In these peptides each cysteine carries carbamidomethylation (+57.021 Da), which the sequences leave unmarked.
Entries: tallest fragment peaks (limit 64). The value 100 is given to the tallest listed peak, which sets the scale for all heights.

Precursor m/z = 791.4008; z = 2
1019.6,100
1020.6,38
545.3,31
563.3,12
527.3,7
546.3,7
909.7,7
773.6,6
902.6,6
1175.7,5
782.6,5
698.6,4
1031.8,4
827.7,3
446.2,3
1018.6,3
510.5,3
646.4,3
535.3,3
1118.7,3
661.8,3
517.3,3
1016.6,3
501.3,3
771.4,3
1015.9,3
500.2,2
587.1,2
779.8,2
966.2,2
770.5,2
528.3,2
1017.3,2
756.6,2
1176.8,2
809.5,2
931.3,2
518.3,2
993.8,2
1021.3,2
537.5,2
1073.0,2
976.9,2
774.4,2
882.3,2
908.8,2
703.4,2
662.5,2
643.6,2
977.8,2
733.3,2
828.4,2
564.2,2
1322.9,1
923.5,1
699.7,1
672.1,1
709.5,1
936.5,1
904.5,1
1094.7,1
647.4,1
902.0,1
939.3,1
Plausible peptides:
1) TGTFGVPEFGTGFVR(+10) (prob. 0.99)
Formula: C67[13C]6H106N14[15N]4O21 | Matched intensity: 64% | Bond coverage: 4 of 14 | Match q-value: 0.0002 | Source protein: DNA polymerase III PolC-type (polC, A6QGG4) | Observed mass: 1580.787 Da
Matched peaks:
y6: 646.4
y9: 1019.6
y9++: 510.5
y10: 1118.7
y11: 1175.7
b6: 563.3
b9: 936.5
b5-H2O: 446.2
b6-H2O: 545.3
b8-H2O: 771.4
a6: 535.3
precursor-H2O++: 782.6
b6 M+1: 564.2
y6 M+1: 647.4
y9 M+1: 1020.6
y11 M+1: 1176.8

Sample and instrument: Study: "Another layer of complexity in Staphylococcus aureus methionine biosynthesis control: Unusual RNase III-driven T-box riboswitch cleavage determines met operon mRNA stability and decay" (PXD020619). Species: Staphylococcus aureus subsp. aureus str. Newman. Cleavage enzyme: trypsin. MS/MS fragmentation: CID. Fragment masses are of low resolution, good to about 0.5 m/z.